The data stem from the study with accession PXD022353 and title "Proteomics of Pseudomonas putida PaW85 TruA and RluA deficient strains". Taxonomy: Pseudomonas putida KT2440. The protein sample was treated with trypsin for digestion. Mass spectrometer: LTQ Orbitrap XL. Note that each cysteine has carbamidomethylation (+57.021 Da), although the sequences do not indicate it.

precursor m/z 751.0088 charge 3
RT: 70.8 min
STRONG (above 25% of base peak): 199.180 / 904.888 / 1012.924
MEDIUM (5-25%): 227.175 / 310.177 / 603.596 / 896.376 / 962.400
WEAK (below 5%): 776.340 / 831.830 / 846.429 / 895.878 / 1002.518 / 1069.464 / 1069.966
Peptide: IITDPCTSCHGEGRVEEYK [90%]
Modifications: only the fixed ones; Molecular formula: C93H147N27O34S2; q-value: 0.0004; Taxon: Pseudomonas putida; Measured neutral mass: 2250.005 Da; Residues whose order the peaks leave open: P5-C6, T7-E17, Y18-K19
Ions assigned: 199.180 [a2+] | 227.175 [b2+] | 310.177 [y2+] | 776.340 [y13++] | 895.878 [y15-H2O++] | 896.376 [y15-NH3++] | 904.888 [y15++] | 962.400 [y16++] | 1012.924 [y17++] | 1069.464 [y18++]